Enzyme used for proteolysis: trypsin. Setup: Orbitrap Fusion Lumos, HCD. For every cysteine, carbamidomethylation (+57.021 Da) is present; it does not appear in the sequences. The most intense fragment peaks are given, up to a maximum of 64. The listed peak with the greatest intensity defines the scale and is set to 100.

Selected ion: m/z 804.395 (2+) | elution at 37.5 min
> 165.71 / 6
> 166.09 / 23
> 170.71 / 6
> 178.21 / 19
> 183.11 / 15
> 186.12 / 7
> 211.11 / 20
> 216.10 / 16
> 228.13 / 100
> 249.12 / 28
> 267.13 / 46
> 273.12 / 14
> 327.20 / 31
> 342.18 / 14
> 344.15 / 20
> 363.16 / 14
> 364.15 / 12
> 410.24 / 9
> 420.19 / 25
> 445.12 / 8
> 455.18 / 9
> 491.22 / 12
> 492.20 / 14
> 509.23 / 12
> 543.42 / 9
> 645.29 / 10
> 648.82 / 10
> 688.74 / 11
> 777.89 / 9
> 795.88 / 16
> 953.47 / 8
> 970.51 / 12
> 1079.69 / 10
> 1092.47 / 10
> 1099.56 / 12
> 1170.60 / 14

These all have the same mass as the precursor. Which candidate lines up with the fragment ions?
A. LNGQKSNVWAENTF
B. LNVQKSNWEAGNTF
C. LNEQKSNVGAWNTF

B
Matched b and y ions per candidate: 3 for A, 7 for B and 4 for C.

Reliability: 0.99
Interpreted peaks: y1 166.09 | b2-NH3 211.11 | internal NT 216.10 | b2 228.13 | y2-H2O 249.12 | y2 267.13 | internal GNT 273.12 | b3 327.20 | internal NVQ 342.18 | internal AGNT 344.15 | y3-H2O 363.16 | y3-NH3 364.15 | y4-H2O 420.19 | y5-H2O 491.22 | y5-NH3 492.20 | y5 509.23 | prec-NH3++ 795.88 | b8-NH3 953.47 | b8 970.51 | b9 1099.56